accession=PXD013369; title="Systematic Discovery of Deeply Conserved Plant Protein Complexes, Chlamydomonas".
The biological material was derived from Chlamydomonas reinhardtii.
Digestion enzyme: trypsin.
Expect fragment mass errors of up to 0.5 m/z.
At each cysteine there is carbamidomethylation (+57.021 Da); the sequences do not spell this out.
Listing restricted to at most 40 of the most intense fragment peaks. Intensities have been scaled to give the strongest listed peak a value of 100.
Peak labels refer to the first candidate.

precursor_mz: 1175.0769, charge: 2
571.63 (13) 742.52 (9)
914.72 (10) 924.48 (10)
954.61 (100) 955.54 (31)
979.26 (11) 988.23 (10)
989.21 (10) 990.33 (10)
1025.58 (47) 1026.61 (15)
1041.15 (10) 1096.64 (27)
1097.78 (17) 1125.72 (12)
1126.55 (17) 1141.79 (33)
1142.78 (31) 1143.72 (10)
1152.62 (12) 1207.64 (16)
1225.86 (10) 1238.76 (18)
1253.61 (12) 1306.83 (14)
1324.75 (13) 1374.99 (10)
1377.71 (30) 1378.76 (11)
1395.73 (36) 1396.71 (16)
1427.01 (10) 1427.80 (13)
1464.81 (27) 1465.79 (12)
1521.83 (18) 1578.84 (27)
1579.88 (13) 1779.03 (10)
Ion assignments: 742.52 -> y7, 954.61 -> y9, 955.54 -> y9 iso1, 990.33 -> y21^2+, 1025.58 -> y10, 1026.61 -> y10 iso1, 1096.64 -> y11, 1097.78 -> y11 iso1, 1125.72 -> y24^2+, 1238.76 -> y13, 1253.61 -> b14, 1324.75 -> b15, 1377.71 -> b16-H2O, 1378.76 -> b16-H2O iso1, 1395.73 -> b16, 1396.71 -> b16 iso1, 1464.81 -> y15, 1465.79 -> y15 iso1, 1521.83 -> y16, 1578.84 -> y17, 1579.88 -> y17 iso1, 1779.03 -> y19
Rank 1: VAAETVAEGGPEAAAAPDGELQAPK (90%)
PTMs: none | Molecular formula: C100H161N27O38 | Precursor mass error: -4.4 ppm | Bond coverage: 11 of 24 | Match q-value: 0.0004 | Protein's organism: Chlamydomonas reinhardtii | Measured neutral mass: 2348.139 Da